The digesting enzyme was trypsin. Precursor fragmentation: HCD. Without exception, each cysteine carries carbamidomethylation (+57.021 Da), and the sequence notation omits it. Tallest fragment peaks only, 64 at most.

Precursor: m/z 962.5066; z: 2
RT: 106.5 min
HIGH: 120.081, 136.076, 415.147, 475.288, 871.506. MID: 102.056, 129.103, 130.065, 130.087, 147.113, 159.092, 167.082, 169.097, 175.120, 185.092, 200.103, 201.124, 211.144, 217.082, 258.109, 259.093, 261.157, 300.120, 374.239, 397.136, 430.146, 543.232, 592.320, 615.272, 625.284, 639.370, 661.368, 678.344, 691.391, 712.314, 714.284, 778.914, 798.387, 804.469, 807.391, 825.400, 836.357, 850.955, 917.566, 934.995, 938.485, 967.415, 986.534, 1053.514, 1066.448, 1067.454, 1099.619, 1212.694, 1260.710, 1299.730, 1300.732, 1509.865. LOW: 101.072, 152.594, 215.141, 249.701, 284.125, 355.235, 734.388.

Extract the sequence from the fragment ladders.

With a charge of 2+, the precursor at m/z 962.5066 amounts to 1922.999 Da as a neutral molecule.

y ions read from the C-terminal end; the starting point is water plus a proton (19.018):
y1 147.113: +128.095 = K
y2 261.157: +114.044 = N
y3 374.239: +113.082 = L/I
y4 475.288: +101.049 = T
y5 661.368: +186.080 = W
y7 871.506: +210.138 = a gap (could be L/I + P, in either order)
y8 986.534: +115.028 = D
y9 1099.619: +113.085 = L/I
y10 1212.694: +113.075 = L/I
y11 1299.730: +87.036 = S
y13 1509.865: +210.135 = a gap (could be L/I + P, in either order)
MH+ minus the last y ion: 414.14 = a gap of unknown composition

The b ladder begins at 1.007 (a proton) and is read from the N-terminus:
b2 185.092: +184.085 = a gap (could be P + S, in either order)
b3 300.120: +115.028 = D
b4 415.147: +115.027 = D
b6 625.284: +210.137 = a gap (could be L/I + P, in either order)
b7 712.314: +87.030 = S
b8 825.400: +113.086 = L/I
b9 938.485: +113.085 = L/I
b10 1053.514: +115.029 = D

Sequence with mass gaps: <184.085>DD<210.137>SLLD<210.138>WTLNK. L = Leu or Ile.

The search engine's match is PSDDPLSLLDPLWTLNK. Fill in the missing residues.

PS weighs 184.085, for the gap of 184.085.
PL weighs 210.137, for the gap of 210.137.
PL weighs 210.137, for the gap of 210.138.
Calculated mass 1922.999 Da; observed 1922.999 Da.

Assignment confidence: very high, 99%
What each peak is: 129.103 [y(1)-H2O], 130.087 [y(1)-NH3], 147.113 [y(1)], 159.092 [imm(W)], 167.082 [b(2)-H2O], 185.092 [b(2)], 201.124 [int. LS], 211.144 [int. PL], 215.141 [int. TL], 261.157 [y(2)], 300.120 [b(3)], 374.239 [y(3)], 397.136 [b(4)-H2O], 415.147 [b(4)], 475.288 [y(4)], 625.284 [b(6)], 639.370 [int. PLSLLD], 661.368 [y(5)], 712.314 [b(7)], 807.391 [b(8)-H2O], 825.400 [b(8)], 871.506 [y(7)], 938.485 [b(9)], 986.534 [y(8)], 1053.514 [b(10)], 1099.619 [y(9)], 1212.694 [y(10)], 1299.730 [y(11)], 1300.732 [y(11) M+1], 1509.865 [y(13)]